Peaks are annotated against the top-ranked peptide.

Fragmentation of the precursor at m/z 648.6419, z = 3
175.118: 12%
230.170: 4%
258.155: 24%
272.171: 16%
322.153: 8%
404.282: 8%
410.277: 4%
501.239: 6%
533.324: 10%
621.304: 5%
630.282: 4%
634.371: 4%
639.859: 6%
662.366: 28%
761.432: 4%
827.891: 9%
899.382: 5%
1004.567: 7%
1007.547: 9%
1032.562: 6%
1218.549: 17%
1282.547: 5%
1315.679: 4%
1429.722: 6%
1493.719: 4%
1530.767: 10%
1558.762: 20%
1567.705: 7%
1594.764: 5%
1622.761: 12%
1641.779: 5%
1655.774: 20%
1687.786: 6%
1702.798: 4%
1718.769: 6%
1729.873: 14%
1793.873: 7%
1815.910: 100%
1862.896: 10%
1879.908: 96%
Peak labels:
  175.12 y1
  322.15 y2
  1282.55 y10
  404.28 b1
  533.32 b2
  662.37 b3
  761.43 b4
  1032.56 b6
  1493.72 b10
  1622.76 b11
  258.16 y2-CH4SO
  501.24 y4-CH4SO
  630.28 y5-CH4SO
  1218.55 y10-CH4SO
  1315.68 b9-CH4SO
  1429.72 b10-CH4SO
  1558.76 b11-CH4SO
  634.37 a3
  1004.57 a6
  1594.76 a11
Candidate: (tmtpro)-VEEVRDAM(ox)ENEM(ox)R
Confidence: very high
Also possible: none found
Mods: a TMTpro tag on the N-terminus, oxidation on M8 and oxidation on M12; Intensity explained: 36%; Backbone bonds with an ion: 8 of 12; Measured neutral mass: 1942.904 Da; Order not fixed by the main ion series: R5-D6, A7-N10

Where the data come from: Sample from Mus musculus. Sample conditions: strain: C57BL/6J; genotype: wild type; mixed in run: ages 6, 15, 24 and 30 months. enzyme=trypsin. Instrument: Orbitrap Fusion Lumos.